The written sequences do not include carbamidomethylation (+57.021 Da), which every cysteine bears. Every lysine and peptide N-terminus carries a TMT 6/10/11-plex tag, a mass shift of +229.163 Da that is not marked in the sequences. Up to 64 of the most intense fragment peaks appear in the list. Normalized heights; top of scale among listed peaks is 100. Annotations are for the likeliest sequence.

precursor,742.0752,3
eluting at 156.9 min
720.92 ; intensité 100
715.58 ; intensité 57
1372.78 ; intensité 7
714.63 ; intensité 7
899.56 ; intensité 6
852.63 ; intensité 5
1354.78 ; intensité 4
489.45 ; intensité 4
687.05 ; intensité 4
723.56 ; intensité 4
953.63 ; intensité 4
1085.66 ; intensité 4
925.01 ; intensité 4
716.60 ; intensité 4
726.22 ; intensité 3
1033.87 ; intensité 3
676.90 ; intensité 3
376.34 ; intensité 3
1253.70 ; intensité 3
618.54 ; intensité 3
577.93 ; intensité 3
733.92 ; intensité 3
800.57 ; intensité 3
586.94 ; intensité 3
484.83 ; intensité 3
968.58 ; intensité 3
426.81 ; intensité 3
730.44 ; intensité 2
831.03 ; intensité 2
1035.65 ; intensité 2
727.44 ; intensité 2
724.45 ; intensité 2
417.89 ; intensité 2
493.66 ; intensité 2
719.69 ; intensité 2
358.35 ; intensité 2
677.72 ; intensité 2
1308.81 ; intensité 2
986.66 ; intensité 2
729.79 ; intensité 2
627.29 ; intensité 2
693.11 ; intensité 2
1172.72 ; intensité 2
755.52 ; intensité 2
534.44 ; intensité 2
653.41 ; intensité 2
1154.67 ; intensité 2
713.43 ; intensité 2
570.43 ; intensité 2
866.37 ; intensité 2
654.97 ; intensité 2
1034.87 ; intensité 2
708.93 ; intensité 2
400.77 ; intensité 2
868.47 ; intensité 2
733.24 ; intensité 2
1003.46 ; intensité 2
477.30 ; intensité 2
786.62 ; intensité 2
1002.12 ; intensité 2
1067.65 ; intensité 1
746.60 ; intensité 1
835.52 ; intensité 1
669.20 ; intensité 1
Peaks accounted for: y1 +K (376.34); y2 +L (489.45); y3 +E (618.54); y4 +P (715.58); y5 +H (852.63); y6 +T (953.63); b4 (800.57); b5 +V (899.56); b6 +S (986.66); b7 +V (1085.66); b8 +S (1172.72); b8^2+ (586.94); b10 +VT (1372.78); b10^2+ (687.05); y10-NH3 (1308.81); b6-H2O (968.58); b8-H2O^2+ (577.93); b9-H2O (1253.70); b10-H2O (1354.78); y4 isotope (716.60)
Call: FM(+15.99)EFVSVSVTHPELK, 99%
Modified residues: oxidation on M2
Molecular formula: C97[13C]8H164N20[15N]2O28S
Calculated monoisotopic mass: 2223.2015 Da
Precursor mass error: +1.0 ppm
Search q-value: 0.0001
Source protein: Endoplasmic reticulum aminopeptidase 1 (ERAP1, Q9NZ08)
Precursor neutral mass: 2223.204 Da
Residues whose order the peaks leave open: F1-F4

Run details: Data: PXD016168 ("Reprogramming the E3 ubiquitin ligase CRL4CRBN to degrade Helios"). The material is from Homo sapiens. Recorded for this sample: run type: fraction series; strain: Jurkat; material: cells; health: T-cell acute lymphoblastic leukemia cell line; time: 4 hours; tmt channels: vehicle (DMSO) x3, ALV1 1 µM, ALV2 1 µM; fraction: 12. The protein sample was treated with trypsin for digestion. The peptide ions were fragmented by CID; the mass spectrometer was Orbitrap Fusion Lumos. Fragment tolerance: 0.5 m/z.